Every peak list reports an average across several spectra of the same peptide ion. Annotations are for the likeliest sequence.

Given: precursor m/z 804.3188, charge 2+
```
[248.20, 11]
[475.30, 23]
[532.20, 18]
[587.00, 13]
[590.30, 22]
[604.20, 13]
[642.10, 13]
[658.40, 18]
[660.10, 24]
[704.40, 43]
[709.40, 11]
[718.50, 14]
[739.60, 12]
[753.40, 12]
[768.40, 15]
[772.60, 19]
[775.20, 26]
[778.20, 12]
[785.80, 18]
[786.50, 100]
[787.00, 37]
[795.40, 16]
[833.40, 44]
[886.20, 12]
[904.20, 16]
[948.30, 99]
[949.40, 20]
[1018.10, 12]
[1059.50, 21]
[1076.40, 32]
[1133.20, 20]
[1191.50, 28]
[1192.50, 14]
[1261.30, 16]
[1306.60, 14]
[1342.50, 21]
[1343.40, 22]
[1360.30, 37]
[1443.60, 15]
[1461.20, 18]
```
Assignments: {"248.20": "y2 +TK", "475.30": "y4 +QV", "590.30": "y5 +D", "704.40": "y6 +N", "833.40": "y7 +E", "948.30": "y8 +D", "1076.40": "y9 +Q", "1191.50": "y10 +D", "1306.60": "y11 +D", "718.50": "y12^2+ +E", "532.20": "b5", "660.10": "b6 +Q", "775.20": "b7 +D", "904.20": "b8 +E", "1018.10": "b9 +N", "1133.20": "b10 +D", "1261.30": "b11 +Q", "1360.30": "b12 +V", "1461.20": "b13 +T", "709.40": "y12-H2O^2+", "642.10": "b6-H2O", "886.20": "b8-H2O", "1342.50": "b12-H2O", "1343.40": "b12-NH3", "795.40": "parent-H2O^2+", "949.40": "y8 13C", "1192.50": "y10 13C"}
Top hit: GDEDDQDENDQVTK (0.99)
Modifications: none | Elemental formula: C61H94N18O33 | Calculated monoisotopic mass: 1606.6231 Da | Bond coverage: 12 of 13 | Protein match: PX domain-containing protein C1450.12 (SPCC1450.12, Q9Y7N9) | Species: Schizosaccharomyces pombe | Order not shown by the fragments: G1-D2

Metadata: Sample species: Schizosaccharomyces pombe. These are CID spectra. Fragment masses are of low resolution, good to about 0.5 m/z.